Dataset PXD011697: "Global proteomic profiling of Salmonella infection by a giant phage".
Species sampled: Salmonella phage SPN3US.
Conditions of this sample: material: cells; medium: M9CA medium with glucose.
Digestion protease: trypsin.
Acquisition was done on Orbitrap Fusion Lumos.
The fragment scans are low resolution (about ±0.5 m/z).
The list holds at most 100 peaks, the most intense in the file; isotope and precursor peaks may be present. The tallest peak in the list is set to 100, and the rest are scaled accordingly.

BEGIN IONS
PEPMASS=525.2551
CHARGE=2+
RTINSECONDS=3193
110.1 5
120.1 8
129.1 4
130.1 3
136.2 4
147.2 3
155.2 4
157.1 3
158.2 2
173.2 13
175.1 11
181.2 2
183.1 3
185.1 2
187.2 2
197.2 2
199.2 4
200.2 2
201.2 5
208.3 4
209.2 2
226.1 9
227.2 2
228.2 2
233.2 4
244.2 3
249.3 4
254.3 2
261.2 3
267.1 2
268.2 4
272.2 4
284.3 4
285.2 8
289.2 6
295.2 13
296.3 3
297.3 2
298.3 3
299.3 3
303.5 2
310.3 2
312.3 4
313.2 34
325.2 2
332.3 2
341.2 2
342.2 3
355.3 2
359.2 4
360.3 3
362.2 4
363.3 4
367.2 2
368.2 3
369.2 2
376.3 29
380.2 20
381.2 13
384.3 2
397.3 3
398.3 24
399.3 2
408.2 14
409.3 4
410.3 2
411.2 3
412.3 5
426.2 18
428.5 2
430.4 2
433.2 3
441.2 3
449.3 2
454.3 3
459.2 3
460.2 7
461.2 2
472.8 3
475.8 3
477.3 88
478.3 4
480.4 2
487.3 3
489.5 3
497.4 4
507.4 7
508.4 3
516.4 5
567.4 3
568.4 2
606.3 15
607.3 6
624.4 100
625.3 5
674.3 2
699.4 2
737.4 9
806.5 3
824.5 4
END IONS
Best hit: (pyro)-QNSLFTSNR
Conf.: 0.99
Modifications: cyclisation to pyroglutamate on the N-terminus | Formula: C44H68N14O16 | Calculated monoisotopic mass: 1048.4938 Da | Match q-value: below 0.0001
Peaks accounted for: 120.1 [Imm-F] | 157.1 [y1-H2O] | 175.1 [y1] | 226.1 [b2] | 272.2 [y2-NH3] | 285.2 [a3] | 289.2 [y2] | 295.2 [b3-H2O] | 313.2 [b3] | 359.2 [y3-NH3] | 376.3 [y3] | 398.3 [a4] | 408.2 [b4-H2O] | 426.2 [b4] | 459.2 [y4-H2O] | 460.2 [y4-NH3] | 461.2 [y4-NH3 13C] | 477.3 [y4] | 478.3 [y4 13C] | 606.3 [y5-H2O] | 624.4 [y5] | 625.3 [y5 13C] | 674.3 [b6] | 737.4 [y6] | 824.5 [y7]